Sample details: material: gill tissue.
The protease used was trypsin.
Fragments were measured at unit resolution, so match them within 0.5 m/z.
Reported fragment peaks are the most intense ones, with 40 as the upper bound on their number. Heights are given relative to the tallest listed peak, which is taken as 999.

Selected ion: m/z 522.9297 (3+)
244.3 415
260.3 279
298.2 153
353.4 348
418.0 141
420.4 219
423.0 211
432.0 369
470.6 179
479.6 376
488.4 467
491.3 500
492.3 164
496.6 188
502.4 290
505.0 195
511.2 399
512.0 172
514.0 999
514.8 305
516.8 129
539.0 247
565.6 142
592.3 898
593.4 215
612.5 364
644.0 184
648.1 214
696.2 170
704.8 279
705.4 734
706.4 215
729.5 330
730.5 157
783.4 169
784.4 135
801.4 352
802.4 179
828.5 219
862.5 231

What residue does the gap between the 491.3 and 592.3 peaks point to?
It works out to 101.0, which fits threonine (T) (residue mass 101.0).

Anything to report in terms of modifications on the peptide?
No modification to report.

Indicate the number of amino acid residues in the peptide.
Length: 15 residues.

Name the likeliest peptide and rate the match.
1. GTNANKFEITADTGK	99%

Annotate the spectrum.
{"y4": 420.4, "y5": 491.3, "y6": 592.3, "y7": 705.4, "y7^2+": 353.4, "y8^2+": 418.0, "y11^2+": 612.5, "y12^2+": 648.1, "y13^2+": 704.8, "y13^3+": 470.6, "b8": 862.5, "b8^2+": 432.0, "b9^2+": 488.4, "b10^2+": 539.0, "b11-H2O^2+": 565.6, "y5 isotope": 492.3, "y6 isotope": 593.4, "y7 isotope": 706.4}

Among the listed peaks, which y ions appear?
y4, y5, y6, y7, y8, y11, y12 and y13.

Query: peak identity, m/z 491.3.
At m/z 491.3 the ion is y5, which denotes the last 5 residues (ADTGK), charge 1+.